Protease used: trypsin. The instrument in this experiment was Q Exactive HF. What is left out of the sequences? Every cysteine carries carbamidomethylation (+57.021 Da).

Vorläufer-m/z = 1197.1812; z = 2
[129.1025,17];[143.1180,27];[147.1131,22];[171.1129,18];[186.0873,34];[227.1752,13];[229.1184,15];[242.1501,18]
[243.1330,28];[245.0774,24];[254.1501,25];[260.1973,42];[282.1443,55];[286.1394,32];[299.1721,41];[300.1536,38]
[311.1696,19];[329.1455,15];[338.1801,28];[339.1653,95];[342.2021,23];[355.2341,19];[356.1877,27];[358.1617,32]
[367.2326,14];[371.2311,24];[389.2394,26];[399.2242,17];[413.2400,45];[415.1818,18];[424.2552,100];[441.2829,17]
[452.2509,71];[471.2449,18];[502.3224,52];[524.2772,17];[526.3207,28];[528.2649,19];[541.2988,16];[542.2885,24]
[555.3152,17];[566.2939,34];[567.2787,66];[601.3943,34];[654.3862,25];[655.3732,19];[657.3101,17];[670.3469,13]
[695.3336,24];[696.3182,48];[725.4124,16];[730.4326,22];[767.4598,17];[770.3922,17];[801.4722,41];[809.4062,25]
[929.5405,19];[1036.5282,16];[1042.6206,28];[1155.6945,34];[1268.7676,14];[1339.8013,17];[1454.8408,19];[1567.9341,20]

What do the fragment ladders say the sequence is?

The neutral mass calculated from the precursor m/z 1197.1812 and charge 2+ is 2392.348 Da.

The y ions, taken from the C-terminus, build up from water plus a proton (19.018):
y1 147.1131: +128.0953 = K
y2 260.1973: +113.0842 = L/I
y3 389.2394: +129.0421 = E
y4 502.3224: +113.0830 = L/I
y5 601.3943: +99.0719 = V
y6 730.4326: +129.0383 = E
y7 801.4722: +71.0396 = A
y8 929.5405: +128.0683 = Q
y9 1042.6206: +113.0801 = L/I
y10 1155.6945: +113.0739 = L/I
y11 1268.7676: +113.0731 = L/I
y12 1339.8013: +71.0337 = A
y13 1454.8408: +115.0395 = D
y14 1567.9341: +113.0933 = L/I
Between the last y ion and the whole peptide (MH+): 825.42 = a gap, not read here

b series, read from the N-terminus, starting from a proton (1.007):
b2 186.0873: +185.0800 = possibly A + N, or G + Q (order not shown)
b3 299.1721: +113.0848 = L/I
b4 356.1877: +57.0156 = G

From b 356.1877, y 1567.9341 and the neutral mass: 470.24 = a gap, not read here

Together the steps give (185.0800 Da)LG(470.24 Da)LDALLLQAEVLELK, with each open stretch written as its mass. Read L as L or I.

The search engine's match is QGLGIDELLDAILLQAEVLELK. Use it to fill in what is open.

QG accounts for the 185.0800 gap (calc. 185.080).
IDEL accounts for the 470.24 gap (calc. 470.238).
The peptide's calculated mass is 2392.346 Da.

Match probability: 99%
Marked peaks: b4-NH3+ (339.1653); b5-NH3+ (452.2509); b6-NH3+ (567.2787); b3-NH3+ (282.1443); y4+ (502.3224); b7-NH3+ (696.3182); int(LLDA) (413.2400); y2+ (260.1973); b3+ (299.1721); y7+ (801.4722); int(LDA) (300.1536); y10+ (1155.6945); b6-H2O+ (566.2939); y5+ (601.3943); b2+ (186.0873); int(IDE) (358.1617); int(GID) (286.1394); b4-H2O+ (338.1801); int(EL) (243.1330); y9+ (1042.6206); b4+ (356.1877); int(GL-CO) (143.1180); y3+ (389.2394); b8-NH3+ (809.4062); int(DE) (245.0774); b7-H2O+ (695.3336); y3-H2O+ (371.2311); int(LLD) (342.2021); y1+ (147.1131); y6+ (730.4326); y14+ (1567.9341); int(LLQ) (355.2341); y8+ (929.5405); y13+ (1454.8408); int(GIDE) (415.1818); int(LQ) (242.1501); int(GL) (171.1129); int(IDEL) (471.2449); y1-H2O+ (129.1025); y12+ (1339.8013); int(LGID) (399.2242); b10-H2O+ (1036.5282); int(QAE) (329.1455); int(ID) (229.1184); y11+ (1268.7676); int(LL) (227.1752)